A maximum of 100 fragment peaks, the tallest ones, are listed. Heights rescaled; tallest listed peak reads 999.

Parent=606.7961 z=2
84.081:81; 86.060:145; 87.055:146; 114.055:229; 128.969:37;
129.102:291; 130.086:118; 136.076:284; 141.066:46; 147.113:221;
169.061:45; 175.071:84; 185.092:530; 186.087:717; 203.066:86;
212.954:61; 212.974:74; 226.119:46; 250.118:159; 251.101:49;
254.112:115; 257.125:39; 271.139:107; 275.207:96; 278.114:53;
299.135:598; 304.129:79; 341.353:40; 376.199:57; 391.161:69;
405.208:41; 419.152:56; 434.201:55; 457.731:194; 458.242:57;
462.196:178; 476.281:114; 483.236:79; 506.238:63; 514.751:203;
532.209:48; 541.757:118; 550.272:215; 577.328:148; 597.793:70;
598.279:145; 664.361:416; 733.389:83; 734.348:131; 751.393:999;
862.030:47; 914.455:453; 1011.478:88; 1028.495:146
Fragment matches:
- y1, 147.113
- y2, 275.207
- y4, 476.281
- y5, 577.328
- y6, 664.361
- y7, 751.393
- y7(2+), 376.199
- y8, 914.455
- y8(2+), 457.731
- y9, 1028.495
- y9(2+), 514.751
- y10(2+), 550.272
- b1, 114.055
- b2, 185.092
- b3, 299.135
- b4, 462.196
- y1-H2O, 129.102
- y1-NH3, 130.086
- y7-H2O, 733.389
- y9-NH3, 1011.478
- y9-NH3(2+), 506.238
- y10-NH3(2+), 541.757
- b5-NH3, 532.209
- a1, 86.060
- a3, 271.139
- a4, 434.201
- precursor-H2O(2+), 597.793
- precursor-NH3(2+), 598.279
- internal SS, 175.071
- internal AN, 186.087
- internal NY-CO, 250.118
- internal YS, 251.101
- internal NY, 278.114
- imm(K-NH3), 84.081
- imm(N), 87.055
- imm(Y), 136.076
Match: [Acetyl]-AANYSSTSNKK
P(correct): 99%
Modified residues: acetylation on the N-terminus
Molecular formula: C50H81N15O20
Theoretical neutral mass: 1211.5782 Da
Precursor mass error: -0.5 ppm
Matched intensity: 87%
Bonds covered: 9 of 10
Source protein: Transmembrane protein 43 (TMEM43, A0AAA9S182)
Residues: 2-12
Species: Bos taurus
Neutral mass: 1211.578 Da

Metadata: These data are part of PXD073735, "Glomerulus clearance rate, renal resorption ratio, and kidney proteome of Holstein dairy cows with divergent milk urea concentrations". The sample was obtained from Bos taurus. Conditions of this sample: strain: German Holstein; material: kidney cortex and medulla; medium: total mixed ration, 15% crude protein. Digestion was done with trypsin. MS instrument: Q Exactive HF.